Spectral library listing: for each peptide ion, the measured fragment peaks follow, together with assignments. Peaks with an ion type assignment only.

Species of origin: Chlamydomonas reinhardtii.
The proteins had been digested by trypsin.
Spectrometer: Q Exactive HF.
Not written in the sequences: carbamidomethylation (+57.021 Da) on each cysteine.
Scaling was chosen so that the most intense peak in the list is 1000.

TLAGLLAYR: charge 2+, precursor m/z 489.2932
[136.08, 28] [immonium Y]
[175.12, 40] [y1]
[185.13, 12] [int(LA)]
[187.14, 157] [a2]
[197.13, 20] [b2-H2O]
[215.14, 43] [b2]
[242.15, 34] [int(LAG)]
[284.20, 16] [int(GLL)]
[321.16, 25] [y2-NH3]
[392.19, 23] [y3-NH3]
[409.22, 41] [y3]
[522.31, 72] [y4]
[692.41, 247] [y6]
[763.45, 1000] [y7]
Certainty: confident, 99%

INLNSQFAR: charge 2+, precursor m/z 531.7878
[120.08, 122] [immonium F]
[158.09, 31] [y1-NH3]
[175.12, 151] [y1]
[200.14, 46] [a2]
[211.11, 43] [b2-NH3]
[228.13, 119] [b2]
[246.16, 17] [y2]
[393.22, 80] [y3]
[521.28, 94] [y4]
[608.32, 392] [y5]
[705.33, 175] [y6-NH3]
[722.36, 708] [y6]
[835.44, 1000] [y7]
[932.45, 153] [y8-NH3]
[949.48, 953] [y8]
Certainty: confident, 99%